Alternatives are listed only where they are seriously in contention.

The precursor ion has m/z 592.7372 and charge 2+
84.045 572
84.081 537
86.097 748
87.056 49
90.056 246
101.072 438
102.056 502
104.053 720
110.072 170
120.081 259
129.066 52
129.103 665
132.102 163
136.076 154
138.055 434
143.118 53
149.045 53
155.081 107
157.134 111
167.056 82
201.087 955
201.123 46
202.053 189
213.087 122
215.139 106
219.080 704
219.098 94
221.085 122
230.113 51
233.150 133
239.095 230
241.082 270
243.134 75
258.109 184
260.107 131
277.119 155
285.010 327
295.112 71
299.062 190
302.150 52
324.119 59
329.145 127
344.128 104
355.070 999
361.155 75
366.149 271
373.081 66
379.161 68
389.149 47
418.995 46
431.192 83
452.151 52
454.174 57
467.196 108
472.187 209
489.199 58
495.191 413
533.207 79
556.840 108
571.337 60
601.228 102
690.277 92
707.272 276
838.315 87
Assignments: y2-H2O at 201.087 | Imm-M at 104.053 | b2 at 219.080 | Imm-E-H2O at 84.045 | Imm-E at 102.056 | Imm-Q at 101.072 | b4 at 495.191 | b6 at 707.272 | b3 at 366.149 | Imm-F at 120.081 | y1 at 90.056 | int PDMQ at 472.187 | y3-H2O at 329.145 | a4 at 467.196 | b2-CH4SO at 155.081 | int PDM at 344.128 | int PDMQE at 601.228 | y2 at 219.098 | y6 at 690.277 | b7 at 838.315 | b4-CH4SO at 431.192 | int FEPD at 489.199 | b3-CH4SO at 302.150 | int MQE at 389.149
Hits:
- AM[+15.9949]FEPDMQEA [0.99]
PTMs: oxidation on M2; Elemental formula: C49H73N11O19S2; Bonds covered: 7 of 9; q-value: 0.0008; Protein: APC membrane recruitment protein 1 (AMER1, Q5JTC6); Protein positions: 726-735; Organism: Homo sapiens

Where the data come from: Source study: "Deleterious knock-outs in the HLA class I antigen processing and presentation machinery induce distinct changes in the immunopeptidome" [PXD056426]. organism=Homo sapiens. Recorded for this sample: strain: HAP1; material: cultured cells; extract: HLA class I immunopeptides (W6/32 immunoprecipitation). Digestion: none; peptides measured without protease treatment. Spectra from Q Exactive HF, fragmentation method HCD.